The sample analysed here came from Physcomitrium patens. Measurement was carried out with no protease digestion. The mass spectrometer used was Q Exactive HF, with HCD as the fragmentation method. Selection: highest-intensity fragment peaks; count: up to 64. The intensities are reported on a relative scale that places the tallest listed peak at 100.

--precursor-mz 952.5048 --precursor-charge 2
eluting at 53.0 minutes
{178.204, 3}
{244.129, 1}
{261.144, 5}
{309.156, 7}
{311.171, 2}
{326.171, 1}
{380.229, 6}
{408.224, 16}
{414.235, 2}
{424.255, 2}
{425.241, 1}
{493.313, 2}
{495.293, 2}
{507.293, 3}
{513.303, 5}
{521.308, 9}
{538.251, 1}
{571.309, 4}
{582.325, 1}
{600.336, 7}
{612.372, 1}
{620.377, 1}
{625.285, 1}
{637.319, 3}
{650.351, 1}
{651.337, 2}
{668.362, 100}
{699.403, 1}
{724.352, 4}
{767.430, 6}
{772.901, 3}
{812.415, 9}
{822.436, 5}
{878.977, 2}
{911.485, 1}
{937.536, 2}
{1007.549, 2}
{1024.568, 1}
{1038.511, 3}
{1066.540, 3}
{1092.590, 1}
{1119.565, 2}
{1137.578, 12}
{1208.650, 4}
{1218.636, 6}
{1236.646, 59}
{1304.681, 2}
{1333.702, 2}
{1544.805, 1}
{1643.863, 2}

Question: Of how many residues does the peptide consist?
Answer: A total of 18 residues.

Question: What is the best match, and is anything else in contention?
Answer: VADKVSPDPEVVPPNVLE
Match confidence: confident, 99%

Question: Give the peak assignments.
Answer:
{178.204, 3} [?]
{244.129, 1} [internal DK]
{261.144, 5} [y2]
{309.156, 7} [internal PPN]
{311.171, 2} [internal PNV]
{326.171, 1} [internal PEV]
{380.229, 6} [?]
{408.224, 16} [internal VPPN]
{414.235, 2} [b4]
{424.255, 2} [internal PNVL]
{425.241, 1} [internal PEVV]
{493.313, 2} [?]
{495.293, 2} [b5-H2O]
{507.293, 3} [?]
{513.303, 5} [b5]
{521.308, 9} [internal PPNVL]
{538.251, 1} [internal PDPEV]
{571.309, 4} [y5]
{582.325, 1} [b6-H2O]
{600.336, 7} [b6]
{612.372, 1} [?]
{620.377, 1} [?]
{625.285, 1} [?]
{637.319, 3} [internal PDPEVV]
{650.351, 1} [y6-H2O]
{651.337, 2} [y6-NH3]
{668.362, 100} [y6]
{699.403, 1} [?]
{724.352, 4} [?]
{767.430, 6} [y7]
{772.901, 3} [b15²⁺]
{812.415, 9} [b8]
{822.436, 5} [b16²⁺]
{878.977, 2} [b17²⁺]
{911.485, 1} [?]
{937.536, 2} [?]
{1007.549, 2} [?]
{1024.568, 1} [?]
{1038.511, 3} [b10]
{1066.540, 3} [?]
{1092.590, 1} [y10]
{1119.565, 2} [b11-H2O]
{1137.578, 12} [b11]
{1208.650, 4} [a12]
{1218.636, 6} [b12-H2O]
{1236.646, 59} [b12]
{1304.681, 2} [y12]
{1333.702, 2} [b13]
{1544.805, 1} [b15]
{1643.863, 2} [b16]